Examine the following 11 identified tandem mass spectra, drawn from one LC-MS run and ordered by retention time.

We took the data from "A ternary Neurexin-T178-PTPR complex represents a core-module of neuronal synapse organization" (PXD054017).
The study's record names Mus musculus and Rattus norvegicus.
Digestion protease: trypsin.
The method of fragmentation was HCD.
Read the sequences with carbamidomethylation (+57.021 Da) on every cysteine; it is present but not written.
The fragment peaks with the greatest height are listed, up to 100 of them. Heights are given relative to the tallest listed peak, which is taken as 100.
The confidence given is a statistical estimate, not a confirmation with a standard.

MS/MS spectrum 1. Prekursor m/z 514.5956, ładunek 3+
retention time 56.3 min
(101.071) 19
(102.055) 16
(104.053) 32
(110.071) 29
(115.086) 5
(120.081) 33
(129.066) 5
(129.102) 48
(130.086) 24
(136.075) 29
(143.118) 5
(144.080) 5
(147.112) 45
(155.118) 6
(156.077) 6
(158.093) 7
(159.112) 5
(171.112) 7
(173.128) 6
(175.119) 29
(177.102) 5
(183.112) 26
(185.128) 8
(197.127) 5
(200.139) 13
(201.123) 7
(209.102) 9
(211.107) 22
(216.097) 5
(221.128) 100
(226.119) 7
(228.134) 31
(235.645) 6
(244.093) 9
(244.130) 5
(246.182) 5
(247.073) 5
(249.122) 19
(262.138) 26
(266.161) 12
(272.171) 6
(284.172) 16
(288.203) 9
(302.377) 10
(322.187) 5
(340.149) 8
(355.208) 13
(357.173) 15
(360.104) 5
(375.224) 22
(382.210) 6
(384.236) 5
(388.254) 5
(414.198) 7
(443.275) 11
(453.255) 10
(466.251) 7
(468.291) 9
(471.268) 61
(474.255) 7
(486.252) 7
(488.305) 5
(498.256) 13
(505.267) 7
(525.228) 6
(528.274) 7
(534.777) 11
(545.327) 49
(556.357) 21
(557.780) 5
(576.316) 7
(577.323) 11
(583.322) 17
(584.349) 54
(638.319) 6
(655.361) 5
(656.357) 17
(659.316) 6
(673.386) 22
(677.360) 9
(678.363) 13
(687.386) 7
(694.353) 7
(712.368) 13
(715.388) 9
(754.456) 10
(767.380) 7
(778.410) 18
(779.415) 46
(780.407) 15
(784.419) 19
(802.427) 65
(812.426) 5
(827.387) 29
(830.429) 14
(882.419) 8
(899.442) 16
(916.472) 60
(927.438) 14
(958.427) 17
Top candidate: RINSLMDEDIAHK
Posterior probability: 99%
Backbone bonds with an ion: 10 of 12 | Observed mass: 1540.765 Da
Ion assignments:
  102.055 immonium E
  104.053 immonium M
  110.071 immonium H
  129.102 y1-H2O
  130.086 y1-NH3
  147.112 y1
  266.161 y2-H2O
  284.172 y2
  322.187 int IAH
  355.208 y3
  360.104 int DED
  384.236 b3
  414.198 y7²⁺
  443.275 a4
  453.255 b4-H2O
  468.291 y4
  471.268 b4
  556.357 a5
  583.322 y5
  584.349 b5
  687.386 a6
  694.353 y6-H2O
  712.368 y6
  715.388 b6
  802.427 a7
  827.387 y7
  830.429 b7
  958.427 y8
Likely also present: TFTTGMAAVK, charge 2, m/z 513.77; its peaks: y2 246.182, b2 249.122, y4 388.254, y6 576.316, y7 677.360, y8 778.410

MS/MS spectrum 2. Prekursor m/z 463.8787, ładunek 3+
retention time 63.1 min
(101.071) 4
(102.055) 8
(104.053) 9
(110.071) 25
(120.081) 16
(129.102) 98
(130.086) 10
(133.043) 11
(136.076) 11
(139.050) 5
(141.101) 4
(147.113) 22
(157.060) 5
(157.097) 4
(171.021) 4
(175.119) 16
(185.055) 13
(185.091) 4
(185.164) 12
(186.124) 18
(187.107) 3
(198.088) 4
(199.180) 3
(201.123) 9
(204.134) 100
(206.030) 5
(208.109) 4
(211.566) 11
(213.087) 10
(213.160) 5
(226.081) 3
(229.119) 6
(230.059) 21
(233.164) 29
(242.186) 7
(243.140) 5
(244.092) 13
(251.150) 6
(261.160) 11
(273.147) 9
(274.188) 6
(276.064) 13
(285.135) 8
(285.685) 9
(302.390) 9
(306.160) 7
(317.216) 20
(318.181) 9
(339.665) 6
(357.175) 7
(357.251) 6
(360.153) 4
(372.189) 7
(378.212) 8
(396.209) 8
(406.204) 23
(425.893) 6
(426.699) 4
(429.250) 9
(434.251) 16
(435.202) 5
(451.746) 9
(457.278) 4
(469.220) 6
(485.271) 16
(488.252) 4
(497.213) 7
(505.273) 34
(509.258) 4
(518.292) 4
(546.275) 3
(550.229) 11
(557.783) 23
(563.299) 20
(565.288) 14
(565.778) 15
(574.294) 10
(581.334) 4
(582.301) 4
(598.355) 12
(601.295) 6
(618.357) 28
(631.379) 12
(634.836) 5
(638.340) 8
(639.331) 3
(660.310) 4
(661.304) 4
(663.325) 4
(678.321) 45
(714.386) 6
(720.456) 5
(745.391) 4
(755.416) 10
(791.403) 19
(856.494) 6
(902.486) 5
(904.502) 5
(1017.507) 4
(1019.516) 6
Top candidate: CDPDFHLVGSSR
Posterior probability: 99%
Backbone bonds with an ion: 8 of 11 | Observed mass: 1388.614 Da
Ion assignments:
  110.071 immonium H
  120.081 immonium F
  133.043 a1
  175.119 y1
  276.064 b2
  360.153 int PDF
  372.189 y10³⁺
  378.212 y7²⁺
  406.204 y4
  451.746 y8²⁺
  488.252 y5-NH3
  497.213 int PDFH
  505.273 y5
  509.258 y9²⁺
  557.783 y10²⁺
  618.357 y6
  755.416 y7
  902.486 y8
  1017.507 y9
Likely also present: LKQDILDEMRK, charge 3, m/z 463.59; its peaks: y1 147.113, b2 242.186, y3 434.251, b4 485.271, y4 563.299, b5 598.355, y5 678.321, y6 791.403, y7 904.502, y8 1019.516

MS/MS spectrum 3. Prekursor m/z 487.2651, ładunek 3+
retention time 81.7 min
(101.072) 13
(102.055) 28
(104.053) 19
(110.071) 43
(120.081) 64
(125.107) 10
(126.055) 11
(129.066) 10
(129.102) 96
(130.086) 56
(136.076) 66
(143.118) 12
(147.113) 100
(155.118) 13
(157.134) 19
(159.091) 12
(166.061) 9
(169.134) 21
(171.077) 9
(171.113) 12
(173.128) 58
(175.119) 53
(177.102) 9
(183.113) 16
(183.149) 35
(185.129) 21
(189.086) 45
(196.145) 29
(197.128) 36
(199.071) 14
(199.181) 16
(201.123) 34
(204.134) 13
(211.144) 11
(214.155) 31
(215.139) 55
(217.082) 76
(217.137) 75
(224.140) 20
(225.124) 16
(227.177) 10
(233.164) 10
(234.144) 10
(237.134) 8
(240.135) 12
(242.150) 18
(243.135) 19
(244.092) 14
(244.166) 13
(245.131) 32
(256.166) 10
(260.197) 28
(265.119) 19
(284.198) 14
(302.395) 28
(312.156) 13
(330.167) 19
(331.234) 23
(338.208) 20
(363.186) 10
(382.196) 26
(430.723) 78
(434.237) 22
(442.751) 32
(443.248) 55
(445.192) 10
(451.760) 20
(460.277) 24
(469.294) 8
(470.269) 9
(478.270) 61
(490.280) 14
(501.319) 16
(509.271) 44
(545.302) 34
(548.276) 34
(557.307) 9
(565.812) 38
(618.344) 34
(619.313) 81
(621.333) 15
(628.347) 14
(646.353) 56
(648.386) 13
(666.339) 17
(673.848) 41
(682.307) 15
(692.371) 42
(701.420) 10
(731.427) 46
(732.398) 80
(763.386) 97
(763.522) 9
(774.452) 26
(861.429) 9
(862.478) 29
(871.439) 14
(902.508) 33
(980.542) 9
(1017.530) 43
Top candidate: EISAGCGVLLIEAK
Posterior probability: 90%
Backbone bonds with an ion: 4 of 13 | Observed mass: 1458.773 Da
Ion assignments:
  102.055 a1
  129.102 y1-H2O
  130.086 y1-NH3
  147.113 y1
  201.123 y2-NH3
  215.139 a2
  225.124 b2-H2O
  243.135 b2
  312.156 b3-H2O
  330.167 b3
  443.248 y4-NH3
  460.277 y4
  557.307 y11-NH3²⁺
  565.812 y11²⁺

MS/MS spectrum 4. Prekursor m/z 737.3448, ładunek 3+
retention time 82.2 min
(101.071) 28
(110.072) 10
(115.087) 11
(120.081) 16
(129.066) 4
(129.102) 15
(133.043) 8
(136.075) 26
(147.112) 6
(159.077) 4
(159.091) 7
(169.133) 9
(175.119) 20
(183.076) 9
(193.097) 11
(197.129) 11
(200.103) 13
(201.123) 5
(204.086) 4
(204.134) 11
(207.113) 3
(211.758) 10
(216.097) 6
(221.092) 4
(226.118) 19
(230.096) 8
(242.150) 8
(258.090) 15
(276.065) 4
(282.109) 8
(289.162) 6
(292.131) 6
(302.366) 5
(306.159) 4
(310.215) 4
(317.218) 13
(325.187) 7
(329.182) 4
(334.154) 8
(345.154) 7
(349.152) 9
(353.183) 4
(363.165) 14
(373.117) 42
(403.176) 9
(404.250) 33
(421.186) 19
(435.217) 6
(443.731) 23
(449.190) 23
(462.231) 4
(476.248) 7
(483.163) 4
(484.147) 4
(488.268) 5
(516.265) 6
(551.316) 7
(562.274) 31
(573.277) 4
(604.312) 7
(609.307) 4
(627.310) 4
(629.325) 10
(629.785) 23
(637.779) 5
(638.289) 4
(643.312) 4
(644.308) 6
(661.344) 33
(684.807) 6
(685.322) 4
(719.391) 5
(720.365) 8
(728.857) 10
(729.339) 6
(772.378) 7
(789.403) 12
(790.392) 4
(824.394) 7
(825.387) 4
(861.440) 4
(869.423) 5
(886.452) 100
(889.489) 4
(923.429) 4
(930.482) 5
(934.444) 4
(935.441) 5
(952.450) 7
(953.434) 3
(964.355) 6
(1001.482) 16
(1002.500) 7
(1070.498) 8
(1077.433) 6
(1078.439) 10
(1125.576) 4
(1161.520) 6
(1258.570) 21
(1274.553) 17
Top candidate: FSQLQGYQPCDPQVICNR
Posterior probability: 99%
Backbone bonds with an ion: 13 of 17 | Observed mass: 2209.013 Da
Ion assignments:
  101.071 immonium Q
  120.081 immonium F
  133.043 immonium C(cam)
  136.075 immonium Y
  175.119 y1
  193.097 int GY-CO
  207.113 a2
  216.097 int SQ
  221.092 int GY
  226.118 int QP
  230.096 int PC-CO
  242.150 int QL
  258.090 int PC
  276.065 int CD
  289.162 y2
  292.131 int YQ
  325.187 int PQV
  329.182 int SQL
  345.154 b3-H2O
  349.152 int QGY
  363.165 b3
  373.117 int PCD
  435.217 y7-NH3²⁺
  443.731 y7²⁺
  449.190 y3
  462.231 int LQGY
  476.248 b4
  562.274 y4
  604.312 b5
  629.785 y10²⁺
  643.312 b6-H2O
  644.308 b6-NH3
  684.807 y11-H2O²⁺
  772.378 y6-NH3
  789.403 y6
  824.394 b7
  825.387 b7 M+1
  869.423 y7-NH3
  886.452 y7
  934.444 b8-H2O
  952.450 b8
  1001.482 y8
  1002.500 y8 M+1
  1161.520 y9
  1258.570 y10

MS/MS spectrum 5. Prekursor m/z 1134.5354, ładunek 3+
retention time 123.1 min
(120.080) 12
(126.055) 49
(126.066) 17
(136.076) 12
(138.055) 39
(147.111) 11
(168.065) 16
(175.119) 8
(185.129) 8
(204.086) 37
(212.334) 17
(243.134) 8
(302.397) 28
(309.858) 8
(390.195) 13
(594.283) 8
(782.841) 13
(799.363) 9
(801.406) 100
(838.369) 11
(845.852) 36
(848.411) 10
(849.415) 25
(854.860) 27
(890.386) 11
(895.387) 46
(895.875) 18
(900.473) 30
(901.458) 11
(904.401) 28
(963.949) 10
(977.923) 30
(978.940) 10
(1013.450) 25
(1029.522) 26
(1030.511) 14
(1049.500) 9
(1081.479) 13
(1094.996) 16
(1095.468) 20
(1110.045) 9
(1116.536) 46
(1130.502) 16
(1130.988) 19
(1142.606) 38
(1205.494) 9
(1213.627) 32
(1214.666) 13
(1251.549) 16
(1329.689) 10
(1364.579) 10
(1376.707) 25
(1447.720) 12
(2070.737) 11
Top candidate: DATHHGPTMWAGTNSGSVFAYALEVPAATAGGEK
Posterior probability: 90%
Backbone bonds with an ion: 13 of 33 | Observed mass: 3400.584 Da
Ion assignments:
  120.080 immonium F
  136.076 immonium Y
  147.111 y1
  185.129 int AL
  204.086 b4-H2O²⁺
  243.134 int LE
  390.195 y4
  782.841 b15²⁺
  799.363 b8-H2O
  801.406 y9
  845.852 b17-H2O²⁺
  854.860 b17²⁺
  895.387 b18-H2O²⁺
  895.875 b18-NH3²⁺
  900.473 y10
  904.401 b18²⁺
  977.923 b19²⁺
  1013.450 b20²⁺
  1029.522 y11
  1030.511 y11 M+1
  1094.996 b21²⁺
  1130.502 b22²⁺
  1130.988 b22²⁺ M+1
  1142.606 y12
  1205.494 b11
  1213.627 y13
  1251.549 b24²⁺
  1376.707 y14
  1447.720 y15

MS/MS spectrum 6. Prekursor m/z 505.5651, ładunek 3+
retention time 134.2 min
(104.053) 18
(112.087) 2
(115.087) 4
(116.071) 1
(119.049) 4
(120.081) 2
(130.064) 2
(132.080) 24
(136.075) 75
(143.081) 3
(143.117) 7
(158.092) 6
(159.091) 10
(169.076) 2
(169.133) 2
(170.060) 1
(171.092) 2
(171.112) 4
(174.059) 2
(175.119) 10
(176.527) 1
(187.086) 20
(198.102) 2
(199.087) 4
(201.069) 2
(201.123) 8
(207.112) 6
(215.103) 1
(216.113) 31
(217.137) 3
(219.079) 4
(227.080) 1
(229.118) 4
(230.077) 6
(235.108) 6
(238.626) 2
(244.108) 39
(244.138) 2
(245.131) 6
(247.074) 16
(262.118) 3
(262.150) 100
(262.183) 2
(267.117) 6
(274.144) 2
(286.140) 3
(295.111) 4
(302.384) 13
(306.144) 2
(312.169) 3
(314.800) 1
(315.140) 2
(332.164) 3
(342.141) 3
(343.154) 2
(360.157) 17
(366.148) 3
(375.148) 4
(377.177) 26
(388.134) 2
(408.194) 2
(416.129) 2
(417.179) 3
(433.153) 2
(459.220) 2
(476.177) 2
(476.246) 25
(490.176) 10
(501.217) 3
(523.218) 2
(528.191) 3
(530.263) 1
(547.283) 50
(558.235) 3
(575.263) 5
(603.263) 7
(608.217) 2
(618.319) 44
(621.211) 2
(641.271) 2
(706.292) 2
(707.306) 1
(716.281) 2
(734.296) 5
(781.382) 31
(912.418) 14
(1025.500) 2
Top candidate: GWMDIMYAAVDSR
Posterior probability: 99%
Backbone bonds with an ion: 11 of 12 | Observed mass: 1513.673 Da
Ion assignments:
  104.053 immonium M
  112.087 immonium R-NH3
  115.087 int AA-CO
  136.075 immonium Y
  143.081 int AA
  143.117 int AV-CO
  158.092 y1-NH3
  159.091 immonium W
  171.112 int AV
  175.119 y1
  201.123 int DI-CO
  207.112 int YA-CO
  215.103 int VD
  216.113 a2
  217.137 int IM-CO
  219.079 int MD-CO
  229.118 int DI
  235.108 int YA
  238.626 y4²⁺
  244.108 b2
  244.138 y2-H2O
  245.131 int IM
  247.074 int MD
  262.150 y2
  267.117 int MY-CO
  274.144 y5²⁺
  286.140 int AVD
  295.111 int MY
  306.144 int YAA
  360.157 int MDI
  366.148 int MYA
  375.148 b3
  377.177 y3
  408.194 int IMY
  433.153 int WMD
  459.220 y4-NH3
  476.246 y4
  490.176 b4
  523.218 int DIMY
  547.283 y5
  575.263 a5
  603.263 b5
  618.319 y6
  716.281 b6-H2O
  734.296 b6
  781.382 y7
  912.418 y8
  1025.500 y9

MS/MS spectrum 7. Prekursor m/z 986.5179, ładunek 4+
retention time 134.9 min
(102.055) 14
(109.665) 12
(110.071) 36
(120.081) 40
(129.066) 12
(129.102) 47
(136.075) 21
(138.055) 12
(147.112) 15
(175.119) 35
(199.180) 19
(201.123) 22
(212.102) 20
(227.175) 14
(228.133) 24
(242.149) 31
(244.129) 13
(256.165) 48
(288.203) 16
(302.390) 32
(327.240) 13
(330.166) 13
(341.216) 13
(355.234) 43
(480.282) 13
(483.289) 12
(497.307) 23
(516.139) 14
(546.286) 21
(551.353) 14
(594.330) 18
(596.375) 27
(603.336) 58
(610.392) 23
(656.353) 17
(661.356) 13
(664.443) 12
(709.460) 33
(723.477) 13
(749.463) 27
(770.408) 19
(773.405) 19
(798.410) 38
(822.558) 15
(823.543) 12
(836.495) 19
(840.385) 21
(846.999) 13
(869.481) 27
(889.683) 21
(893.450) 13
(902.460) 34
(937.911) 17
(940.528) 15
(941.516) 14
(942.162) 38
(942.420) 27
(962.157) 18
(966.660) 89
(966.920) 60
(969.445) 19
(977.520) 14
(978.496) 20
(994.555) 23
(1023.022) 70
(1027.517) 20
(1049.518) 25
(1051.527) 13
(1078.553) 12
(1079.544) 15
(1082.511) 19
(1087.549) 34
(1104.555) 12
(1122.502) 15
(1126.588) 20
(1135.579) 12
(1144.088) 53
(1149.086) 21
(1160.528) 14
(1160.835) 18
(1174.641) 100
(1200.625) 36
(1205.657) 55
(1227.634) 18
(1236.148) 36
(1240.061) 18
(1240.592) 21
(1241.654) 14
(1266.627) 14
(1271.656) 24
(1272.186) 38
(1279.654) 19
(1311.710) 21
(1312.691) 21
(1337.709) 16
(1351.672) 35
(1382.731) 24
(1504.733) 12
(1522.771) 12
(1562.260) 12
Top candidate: VGVVQLLLSSNMCAALLEPRPGDTTDPNGTSPLHLAAK
Posterior probability: 99%
Backbone bonds with an ion: 19 of 37 | Observed mass: 3942.042 Da
Ion assignments:
  102.055 immonium E
  110.071 immonium H
  129.102 a2
  147.112 y1
  201.123 y2-NH3
  256.165 b3
  327.240 a4
  341.216 int VQL
  355.234 b4
  483.289 b5
  546.286 y11-NH3²⁺
  594.330 y12-H2O²⁺
  596.375 b6
  603.336 y12²⁺
  709.460 b7
  749.463 y7
  822.558 b8
  836.495 y8
  977.520 y10-NH3
  994.555 y10
  1023.022 y20²⁺
  1078.553 y21-H2O²⁺
  1087.549 y21²⁺
  1135.579 y22-NH3²⁺
  1144.088 y22²⁺
  1200.625 y23²⁺
  1205.657 y12
  1227.634 y24-NH3²⁺
  1236.148 y24²⁺
  1271.656 y25²⁺
  1351.672 y26²⁺
  1522.771 y15

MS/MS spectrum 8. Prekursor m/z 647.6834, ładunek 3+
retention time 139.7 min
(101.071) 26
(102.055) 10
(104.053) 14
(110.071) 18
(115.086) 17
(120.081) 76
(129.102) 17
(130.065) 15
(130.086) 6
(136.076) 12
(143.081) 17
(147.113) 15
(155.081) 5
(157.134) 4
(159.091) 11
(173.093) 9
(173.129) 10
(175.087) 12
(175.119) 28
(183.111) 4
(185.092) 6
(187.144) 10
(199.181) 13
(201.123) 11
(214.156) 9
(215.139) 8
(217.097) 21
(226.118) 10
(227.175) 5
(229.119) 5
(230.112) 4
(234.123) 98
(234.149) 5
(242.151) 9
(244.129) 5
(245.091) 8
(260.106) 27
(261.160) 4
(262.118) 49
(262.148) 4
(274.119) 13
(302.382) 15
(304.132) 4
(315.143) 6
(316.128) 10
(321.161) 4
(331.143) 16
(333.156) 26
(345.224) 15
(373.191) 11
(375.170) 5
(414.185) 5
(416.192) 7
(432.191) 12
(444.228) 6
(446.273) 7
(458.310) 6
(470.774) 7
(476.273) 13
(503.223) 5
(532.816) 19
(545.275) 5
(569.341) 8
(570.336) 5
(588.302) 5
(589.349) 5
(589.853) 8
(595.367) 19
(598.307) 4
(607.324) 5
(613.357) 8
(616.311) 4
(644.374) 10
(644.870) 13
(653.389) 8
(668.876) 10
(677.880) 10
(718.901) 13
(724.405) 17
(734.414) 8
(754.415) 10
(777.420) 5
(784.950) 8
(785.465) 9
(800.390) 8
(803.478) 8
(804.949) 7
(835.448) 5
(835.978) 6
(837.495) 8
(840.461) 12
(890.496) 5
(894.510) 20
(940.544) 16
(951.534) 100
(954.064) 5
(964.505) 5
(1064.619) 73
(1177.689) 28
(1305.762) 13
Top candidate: NFATAMQILGGLEHLAVR
Posterior probability: 99%
Backbone bonds with an ion: 15 of 17 | Observed mass: 1940.028 Da
Ion assignments:
  101.071 immonium Q
  102.055 immonium E
  104.053 immonium M
  110.071 immonium H
  120.081 immonium F
  155.081 int AT-H2O
  173.093 int AT
  175.119 y1
  199.181 int IL-CO
  214.156 int QI-CO
  226.118 int ATA-H2O
  227.175 int IL
  234.123 a2
  242.151 int QI
  244.129 int ATA
  245.091 b2-NH3
  260.106 int MQ
  262.118 b2
  304.132 int TAM
  315.143 b3-H2O
  316.128 b3-NH3
  331.143 int AMQ
  333.156 b3
  345.224 y3
  373.191 int MQI
  375.170 int ATAM
  416.192 b4-H2O
  432.191 int TAMQ
  444.228 int AMQI
  458.310 y4
  476.273 y9²⁺
  532.816 y10²⁺
  589.349 y11²⁺
  595.367 y5
  644.374 y12-H2O²⁺
  644.870 y12-NH3²⁺
  653.389 y12²⁺
  718.901 y13²⁺
  724.405 y6
  754.415 y14²⁺
  804.949 y15²⁺
  837.495 y7
  840.461 y16²⁺
  894.510 y8
  951.534 y9
  1064.619 y10
  1177.689 y11
  1305.762 y12

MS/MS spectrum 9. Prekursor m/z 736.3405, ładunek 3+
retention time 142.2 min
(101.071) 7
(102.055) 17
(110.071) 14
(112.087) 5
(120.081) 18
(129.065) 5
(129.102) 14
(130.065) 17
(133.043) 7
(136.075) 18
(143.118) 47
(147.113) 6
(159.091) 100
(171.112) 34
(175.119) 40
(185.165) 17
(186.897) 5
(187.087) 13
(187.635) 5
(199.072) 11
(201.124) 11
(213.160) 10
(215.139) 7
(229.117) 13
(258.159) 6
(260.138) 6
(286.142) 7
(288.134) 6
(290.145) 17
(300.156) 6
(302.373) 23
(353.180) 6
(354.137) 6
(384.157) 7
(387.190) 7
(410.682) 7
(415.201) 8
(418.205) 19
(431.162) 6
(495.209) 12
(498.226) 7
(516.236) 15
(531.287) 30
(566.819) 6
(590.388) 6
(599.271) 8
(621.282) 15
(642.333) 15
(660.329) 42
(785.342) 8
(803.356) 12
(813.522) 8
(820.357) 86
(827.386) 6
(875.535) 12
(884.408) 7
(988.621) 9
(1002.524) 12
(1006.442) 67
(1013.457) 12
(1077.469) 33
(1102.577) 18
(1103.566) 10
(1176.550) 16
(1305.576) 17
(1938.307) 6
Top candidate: GLDTETWVEVAWCELQDR
Posterior probability: 99%
Backbone bonds with an ion: 15 of 17 | Observed mass: 2206.000 Da
Ion assignments:
  101.071 immonium Q
  102.055 immonium E
  112.087 immonium R-NH3
  133.043 immonium C(cam)
  143.118 a2
  159.091 immonium W
  171.112 b2
  175.119 y1
  201.124 int LD-CO
  229.117 int LD
  260.138 int TW-CO
  286.142 b3
  288.134 int TW
  290.145 y2
  300.156 int EVA
  387.190 b4
  410.682 y6²⁺
  415.201 int WVE
  418.205 y3
  495.209 y7-NH3²⁺
  498.226 b5-H2O
  516.236 b5
  531.287 y4
  599.271 b6-H2O
  642.333 y5-H2O
  660.329 y5
  785.342 b7-H2O
  803.356 b7
  820.357 y6
  884.408 b8-H2O
  1006.442 y7
  1013.457 b9-H2O
  1077.469 y8
  1176.550 y9
  1305.576 y10

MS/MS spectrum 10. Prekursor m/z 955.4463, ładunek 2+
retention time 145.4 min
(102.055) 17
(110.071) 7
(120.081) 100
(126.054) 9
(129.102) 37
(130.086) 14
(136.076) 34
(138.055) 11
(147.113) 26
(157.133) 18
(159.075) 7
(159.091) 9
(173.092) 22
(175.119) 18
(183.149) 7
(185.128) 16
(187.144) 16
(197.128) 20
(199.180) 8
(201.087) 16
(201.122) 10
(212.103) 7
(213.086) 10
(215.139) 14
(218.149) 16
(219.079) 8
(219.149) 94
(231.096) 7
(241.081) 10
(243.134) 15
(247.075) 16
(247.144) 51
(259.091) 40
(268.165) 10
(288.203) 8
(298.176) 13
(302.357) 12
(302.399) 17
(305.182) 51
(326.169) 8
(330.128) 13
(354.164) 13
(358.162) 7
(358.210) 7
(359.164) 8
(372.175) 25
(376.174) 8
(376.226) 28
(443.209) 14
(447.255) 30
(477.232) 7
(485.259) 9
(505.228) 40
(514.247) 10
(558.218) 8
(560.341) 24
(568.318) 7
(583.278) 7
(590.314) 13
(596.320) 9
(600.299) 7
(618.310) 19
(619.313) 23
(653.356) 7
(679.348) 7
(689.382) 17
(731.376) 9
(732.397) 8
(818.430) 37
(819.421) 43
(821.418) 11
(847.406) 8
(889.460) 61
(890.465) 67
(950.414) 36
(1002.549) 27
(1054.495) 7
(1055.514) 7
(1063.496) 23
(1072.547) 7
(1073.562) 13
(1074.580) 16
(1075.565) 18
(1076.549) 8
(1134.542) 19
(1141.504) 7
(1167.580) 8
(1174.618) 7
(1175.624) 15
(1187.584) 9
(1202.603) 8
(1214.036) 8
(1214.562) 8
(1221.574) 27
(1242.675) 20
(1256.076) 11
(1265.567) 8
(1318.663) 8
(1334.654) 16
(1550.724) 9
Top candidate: DMLSELSAIMNEQLCR
Posterior probability: 90%
Backbone bonds with an ion: 8 of 15 | Observed mass: 1908.878 Da
Ion assignments:
  102.055 immonium E
  175.119 y1
  219.079 a2
  247.075 b2
  558.218 b5-H2O
  950.414 y7
  1063.496 y8
  1134.542 y9
  1221.574 y10
  1334.654 y11
  1550.724 y13

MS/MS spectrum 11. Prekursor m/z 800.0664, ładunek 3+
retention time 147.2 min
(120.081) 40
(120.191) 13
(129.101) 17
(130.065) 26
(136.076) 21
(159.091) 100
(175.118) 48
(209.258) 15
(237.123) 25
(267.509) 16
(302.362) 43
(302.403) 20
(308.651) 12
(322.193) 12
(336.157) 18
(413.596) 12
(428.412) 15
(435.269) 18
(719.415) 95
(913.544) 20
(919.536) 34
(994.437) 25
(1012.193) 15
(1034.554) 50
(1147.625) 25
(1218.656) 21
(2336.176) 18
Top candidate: TYAACQDALWALDSLGQVFIR
Posterior probability: 90%
Backbone bonds with an ion: 9 of 20 | Observed mass: 2397.177 Da
Ion assignments:
  120.081 immonium F
  136.076 immonium Y
  159.091 immonium W
  175.118 y1
  237.123 a2
  336.157 b3
  435.269 y3
  719.415 y6
  919.536 y8
  994.437 b9
  1034.554 y9
  1147.625 y10
  1218.656 y11